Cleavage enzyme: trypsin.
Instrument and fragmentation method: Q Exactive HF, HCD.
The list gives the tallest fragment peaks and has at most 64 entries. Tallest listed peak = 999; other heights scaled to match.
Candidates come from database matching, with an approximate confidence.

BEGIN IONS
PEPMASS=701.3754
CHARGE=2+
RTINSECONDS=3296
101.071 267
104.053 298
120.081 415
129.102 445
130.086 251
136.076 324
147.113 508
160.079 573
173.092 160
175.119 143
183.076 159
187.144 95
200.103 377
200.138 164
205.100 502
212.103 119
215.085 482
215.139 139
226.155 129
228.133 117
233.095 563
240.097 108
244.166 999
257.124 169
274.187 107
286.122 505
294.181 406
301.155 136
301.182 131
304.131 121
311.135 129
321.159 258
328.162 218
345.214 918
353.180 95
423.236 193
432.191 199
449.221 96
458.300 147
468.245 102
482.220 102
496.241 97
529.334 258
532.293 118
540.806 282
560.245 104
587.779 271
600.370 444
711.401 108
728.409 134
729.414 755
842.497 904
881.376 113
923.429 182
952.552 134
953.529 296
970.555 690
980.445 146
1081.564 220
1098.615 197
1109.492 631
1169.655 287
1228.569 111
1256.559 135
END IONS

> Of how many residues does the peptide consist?
Length: 13 residues.

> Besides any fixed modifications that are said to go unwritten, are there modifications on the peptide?
No.

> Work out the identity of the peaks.
101.071 [immonium Q], 104.053 [immonium M], 129.102 [y1-H2O], 130.086 [y1-NH3], 147.113 [y1], 173.092 [int(TA)], 187.144 [int(IT-CO)], 200.103 [int(AQ)], 205.100 [a2], 215.085 [b2-H2O], 215.139 [int(IT)], 226.155 [y2-H2O], 233.095 [b2], 244.166 [y2], 257.124 [int(QQ)], 286.122 [b3-H2O], 304.131 [b3], 328.162 [int(AQQ)], 345.214 [y3], 432.191 [b4], 458.300 [y4], 529.334 [y5], 540.806 [y10-H2O^2+], 560.245 [b5], 600.370 [y6], 711.401 [y7-H2O], 729.414 [y7], 842.497 [y8], 952.552 [y9-H2O], 953.529 [y9-NH3], 970.555 [y9], 1098.615 [y10], 1169.655 [y11]

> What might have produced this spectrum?
MTAQQLEAAITPK
Match confidence: very high, 99%
Competing matches: none